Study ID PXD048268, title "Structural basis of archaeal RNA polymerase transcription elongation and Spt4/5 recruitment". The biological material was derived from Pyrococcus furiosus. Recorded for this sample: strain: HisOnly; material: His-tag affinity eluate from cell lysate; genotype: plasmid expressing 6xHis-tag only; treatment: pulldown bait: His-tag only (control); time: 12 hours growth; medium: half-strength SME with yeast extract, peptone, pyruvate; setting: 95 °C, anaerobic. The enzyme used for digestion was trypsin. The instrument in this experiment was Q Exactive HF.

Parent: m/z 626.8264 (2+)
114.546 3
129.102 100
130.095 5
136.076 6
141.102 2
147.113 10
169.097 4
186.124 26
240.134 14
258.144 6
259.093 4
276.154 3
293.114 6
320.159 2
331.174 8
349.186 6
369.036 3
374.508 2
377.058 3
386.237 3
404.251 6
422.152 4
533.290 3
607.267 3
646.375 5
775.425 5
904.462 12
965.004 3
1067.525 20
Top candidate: GKYEEIEKEK (near certain, 99%)
Molecular formula: C55H89N13O20 | Calculated mass: 1251.6347 Da | Bonds covered: 8 of 9 | Source protein: Toprim domain-containing protein (PF1867, Q8TZW0) | Residues whose order the peaks leave open: G1-K2
Identified fragments: 129.102 [y1-H2O+], 136.076 [Imm-Y], 147.113 [y1+], 169.097 [b2-NH3+], 186.124 [b2+], 258.144 [y2-H2O+], 259.093 [EE internal], 276.154 [y2+], 293.114 [YE internal], 331.174 [b3-H2O+], 349.186 [b3+], 386.237 [y3-H2O+], 404.251 [y3+], 533.290 [y4+], 607.267 [b5+], 646.375 [y5+], 775.425 [y6+], 904.462 [y7+], 1067.525 [y8+]